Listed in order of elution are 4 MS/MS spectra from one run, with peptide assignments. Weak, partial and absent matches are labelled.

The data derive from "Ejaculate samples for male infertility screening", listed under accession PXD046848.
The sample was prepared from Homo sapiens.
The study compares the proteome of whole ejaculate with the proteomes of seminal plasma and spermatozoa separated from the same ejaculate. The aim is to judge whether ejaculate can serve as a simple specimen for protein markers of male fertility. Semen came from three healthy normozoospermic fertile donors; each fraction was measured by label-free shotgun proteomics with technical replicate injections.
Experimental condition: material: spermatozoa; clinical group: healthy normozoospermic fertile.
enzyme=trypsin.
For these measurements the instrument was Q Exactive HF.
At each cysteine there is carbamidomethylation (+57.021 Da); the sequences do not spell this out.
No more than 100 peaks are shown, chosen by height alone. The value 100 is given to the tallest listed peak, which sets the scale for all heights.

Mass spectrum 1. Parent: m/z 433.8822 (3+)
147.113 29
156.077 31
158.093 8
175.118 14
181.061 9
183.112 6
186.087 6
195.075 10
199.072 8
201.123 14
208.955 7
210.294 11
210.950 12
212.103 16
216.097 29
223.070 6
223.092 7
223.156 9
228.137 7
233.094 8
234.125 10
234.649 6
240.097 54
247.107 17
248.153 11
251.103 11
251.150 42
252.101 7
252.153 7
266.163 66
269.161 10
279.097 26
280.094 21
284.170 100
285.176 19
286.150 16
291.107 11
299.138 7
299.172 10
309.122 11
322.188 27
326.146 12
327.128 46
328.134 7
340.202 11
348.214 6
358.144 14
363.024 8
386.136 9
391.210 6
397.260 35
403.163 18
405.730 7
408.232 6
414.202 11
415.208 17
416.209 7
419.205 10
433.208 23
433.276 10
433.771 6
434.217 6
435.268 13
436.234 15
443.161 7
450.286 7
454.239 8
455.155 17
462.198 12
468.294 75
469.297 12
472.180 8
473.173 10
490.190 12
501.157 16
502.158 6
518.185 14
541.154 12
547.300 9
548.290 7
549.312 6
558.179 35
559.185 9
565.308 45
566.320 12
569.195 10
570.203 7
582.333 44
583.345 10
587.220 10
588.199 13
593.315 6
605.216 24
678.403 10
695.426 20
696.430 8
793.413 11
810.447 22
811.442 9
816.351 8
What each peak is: 147.113 is y1 +K, 284.170 is y2 +H, 397.260 is y3 +L, 468.294 is y4 +A, 234.649 is y4^2+, 582.333 is y5 +N, 695.426 is y6 +L, 348.214 is y6^2+, 810.447 is y7 +D, 405.730 is y7^2+, 216.097 is b2 +SQ, 327.128 is b3 +Q(-17.03), 490.190 is b4 +Y, 605.216 is b5 +D, 565.308 is y5-NH3, 678.403 is y6-NH3, 793.413 is y7-NH3, 199.072 is b2-NH3, 309.122 is b3-H2O, 472.180 is b4-H2O, 473.173 is b4-NH3, 587.220 is b5-H2O, 588.199 is b5-NH3, 299.138 is a3, 462.198 is a4, 299.172 is int. LNA, 322.188 is int. ALH, 403.163 is int. QQ(-17.03)Y, 518.185 is int. QQ(-17.03)YD, 285.176 is y2 isotope, 328.134 is b3 isotope, 469.297 is y4 isotope, 696.430 is y6 isotope
Sequence: SQQ(-17.03)YDLNALHK [65%] or SQ(-17.03)QYDLNALHK [5%]

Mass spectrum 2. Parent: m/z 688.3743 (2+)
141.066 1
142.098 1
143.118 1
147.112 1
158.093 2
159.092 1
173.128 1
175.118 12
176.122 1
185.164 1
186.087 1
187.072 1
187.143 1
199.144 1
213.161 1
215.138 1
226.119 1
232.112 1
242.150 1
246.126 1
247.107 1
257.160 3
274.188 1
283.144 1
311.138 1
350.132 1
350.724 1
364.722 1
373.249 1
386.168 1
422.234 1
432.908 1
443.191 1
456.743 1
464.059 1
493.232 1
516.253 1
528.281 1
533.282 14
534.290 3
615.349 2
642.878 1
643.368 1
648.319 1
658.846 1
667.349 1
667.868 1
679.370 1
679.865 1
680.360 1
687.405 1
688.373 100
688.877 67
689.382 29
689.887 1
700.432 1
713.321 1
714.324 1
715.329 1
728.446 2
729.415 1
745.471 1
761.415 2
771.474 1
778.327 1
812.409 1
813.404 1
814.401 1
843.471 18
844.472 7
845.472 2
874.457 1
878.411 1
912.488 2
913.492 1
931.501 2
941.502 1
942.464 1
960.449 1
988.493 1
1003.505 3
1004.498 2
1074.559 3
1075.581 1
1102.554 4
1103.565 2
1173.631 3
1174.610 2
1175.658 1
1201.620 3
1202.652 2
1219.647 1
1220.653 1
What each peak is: no assignments
Sequence: unassigned

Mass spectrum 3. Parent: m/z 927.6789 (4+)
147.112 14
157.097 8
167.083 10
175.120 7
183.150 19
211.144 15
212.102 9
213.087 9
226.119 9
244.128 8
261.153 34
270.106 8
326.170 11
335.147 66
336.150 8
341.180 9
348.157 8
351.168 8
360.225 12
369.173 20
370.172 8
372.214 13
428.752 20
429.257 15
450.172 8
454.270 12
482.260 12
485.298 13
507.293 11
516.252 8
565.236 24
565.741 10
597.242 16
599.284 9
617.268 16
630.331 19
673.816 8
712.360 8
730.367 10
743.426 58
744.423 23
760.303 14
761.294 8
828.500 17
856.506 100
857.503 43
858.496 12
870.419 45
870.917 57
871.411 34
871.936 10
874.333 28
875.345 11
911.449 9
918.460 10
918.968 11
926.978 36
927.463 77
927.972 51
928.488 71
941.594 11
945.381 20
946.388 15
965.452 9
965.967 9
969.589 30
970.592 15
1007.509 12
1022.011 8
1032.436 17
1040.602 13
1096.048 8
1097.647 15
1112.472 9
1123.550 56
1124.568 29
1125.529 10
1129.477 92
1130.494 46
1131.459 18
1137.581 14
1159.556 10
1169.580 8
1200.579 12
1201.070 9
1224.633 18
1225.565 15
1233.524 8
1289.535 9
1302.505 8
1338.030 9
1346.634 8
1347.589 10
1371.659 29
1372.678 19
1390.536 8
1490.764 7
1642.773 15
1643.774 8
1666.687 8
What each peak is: 175.120 is y1 +R, 335.147 is y2 +C, 450.172 is y3 +D, 597.242 is y4 +F, 760.303 is y5 +Y, 945.381 is y7 +AN, 1032.436 is y8 +S, 1129.477 is y9 +P, 565.236 is y9^2+, 1390.536 is y11 +TC, 630.331 is b6, 743.426 is b7 +L, 372.214 is b7^2+, 856.506 is b8 +L, 428.752 is b8^2+, 969.589 is b9 +I, 485.298 is b9^2+, 1097.647 is b11 +AG, 1490.764 is b14 +YDD, 730.367 is b20^3+, 1200.579 is b22-H2O^2+, 941.594 is a9, 370.172 is int. PSAN, 336.150 is y2 isotope, 429.257 is b8^2+ isotope, 565.741 is y9^2+ isotope, 744.423 is b7 isotope, 857.503 is b8 isotope, 946.388 is y7 isotope, 970.592 is b9 isotope, 1201.070 is b22-H2O^2+ isotope
Sequence: RPYGVGLLIAGYDDM(+15.99)GPHIFQTCPSANYFDCR with an M+1 precursor [90%]
Protein's organism: Homo sapiens
Order not fixed by the main ion series: R1-G6, A10-G11, Y12-D14, M15-F20, T22-C23, A26-N27

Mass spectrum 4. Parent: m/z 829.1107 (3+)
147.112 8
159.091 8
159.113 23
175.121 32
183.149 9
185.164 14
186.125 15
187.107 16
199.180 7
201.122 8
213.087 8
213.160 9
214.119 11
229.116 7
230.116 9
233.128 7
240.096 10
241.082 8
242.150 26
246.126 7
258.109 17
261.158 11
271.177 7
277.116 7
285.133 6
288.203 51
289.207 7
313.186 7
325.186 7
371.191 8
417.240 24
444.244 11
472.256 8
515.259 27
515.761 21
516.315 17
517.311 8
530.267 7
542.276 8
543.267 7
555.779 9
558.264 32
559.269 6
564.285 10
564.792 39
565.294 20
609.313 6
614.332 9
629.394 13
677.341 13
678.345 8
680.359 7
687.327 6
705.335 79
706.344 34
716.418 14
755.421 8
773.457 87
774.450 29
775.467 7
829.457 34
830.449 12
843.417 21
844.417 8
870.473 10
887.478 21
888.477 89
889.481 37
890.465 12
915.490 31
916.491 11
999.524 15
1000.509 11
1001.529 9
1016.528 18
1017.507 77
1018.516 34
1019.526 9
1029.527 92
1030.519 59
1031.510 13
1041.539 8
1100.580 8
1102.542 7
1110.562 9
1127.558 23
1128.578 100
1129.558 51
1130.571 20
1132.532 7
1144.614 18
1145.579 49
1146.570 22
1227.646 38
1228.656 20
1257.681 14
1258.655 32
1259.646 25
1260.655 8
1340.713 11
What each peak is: 175.121 is y1 +R, 288.203 is y2 +I, 417.240 is y3 +E, 516.315 is y4 +V, 629.394 is y5 +L, 716.418 is y6 +S, 773.457 is y7 +G, 888.477 is y8 +N(+0.98), 1017.507 is y9 +E, 1145.579 is y10 +Q, 1258.655 is y11 +I, 187.107 is b2 +SV, 558.264 is b5 +YAH, 705.335 is b6 +F, 915.490 is b8 +PI, 1029.527 is b9 +N, 515.259 is b9^2+, 1128.578 is b10 +V, 564.792 is b10^2+, 1227.646 is b11 +V, 614.332 is b11^2+, 1340.713 is b12 +I, 271.177 is y2-NH3, 870.473 is y8-H2O, 999.524 is y9-H2O, 1000.509 is y9-NH3, 1127.558 is y10-H2O, 564.285 is y10-H2O^2+, 687.327 is b6-H2O, 1110.562 is b10-H2O, 555.779 is b10-H2O^2+, 159.113 is a2, 530.267 is a5, 677.341 is a6, 887.478 is a8, 1100.580 is a10, 185.164 is int. VI-CO, 186.125 is int. NV-CO, 201.122 is int. SL, 213.160 is int. VI, 214.119 is int. NV, 229.116 is int. VE, 240.096 is int. QE-H2O, 242.150 is int. IQ, 258.109 is int. QE, 285.133 is int. HF, 313.186 is int. NVV, 325.186 is int. PIN, 371.191 is int. IQE, 472.256 is int. FPIN, 289.207 is y2 isotope, 515.761 is b9^2+ isotope, 559.269 is b5 isotope, 565.294 is b10^2+ isotope, 678.345 is a6 isotope, 706.344 is b6 isotope, 889.481 is y8 isotope, 916.491 is b8 isotope, 1018.516 is y9 isotope, 1019.526 is y9 2nd isotope, 1228.656 is b11 isotope
Sequence: SVYAHFPINVVIQEN(+0.98)GSLVEIR [98%]
Protein's organism: Homo sapiens
Order not fixed by the main ion series: S1-V2, Y3-H5, P7-I8